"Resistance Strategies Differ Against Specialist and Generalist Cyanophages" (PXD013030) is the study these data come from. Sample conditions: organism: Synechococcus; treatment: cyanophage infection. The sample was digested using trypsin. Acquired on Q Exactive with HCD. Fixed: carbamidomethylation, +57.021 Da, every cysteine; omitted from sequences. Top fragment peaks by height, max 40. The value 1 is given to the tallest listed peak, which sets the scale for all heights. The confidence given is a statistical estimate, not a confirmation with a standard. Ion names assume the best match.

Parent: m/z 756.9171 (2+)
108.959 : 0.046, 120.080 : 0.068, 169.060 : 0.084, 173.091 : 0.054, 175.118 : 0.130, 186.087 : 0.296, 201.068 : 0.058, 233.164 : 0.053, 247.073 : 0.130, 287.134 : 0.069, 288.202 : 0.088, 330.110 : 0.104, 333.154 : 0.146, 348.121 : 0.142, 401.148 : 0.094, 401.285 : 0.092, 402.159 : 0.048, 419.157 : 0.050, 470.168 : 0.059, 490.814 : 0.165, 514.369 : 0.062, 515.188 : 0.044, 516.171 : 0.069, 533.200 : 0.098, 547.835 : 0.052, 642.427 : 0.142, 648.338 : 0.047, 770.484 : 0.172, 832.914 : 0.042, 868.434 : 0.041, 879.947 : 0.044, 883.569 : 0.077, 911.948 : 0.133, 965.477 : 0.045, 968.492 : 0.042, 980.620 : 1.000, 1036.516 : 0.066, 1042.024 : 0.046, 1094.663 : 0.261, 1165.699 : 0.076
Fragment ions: none
Candidates: unassigned
Precursor neutral mass: 1511.820 Da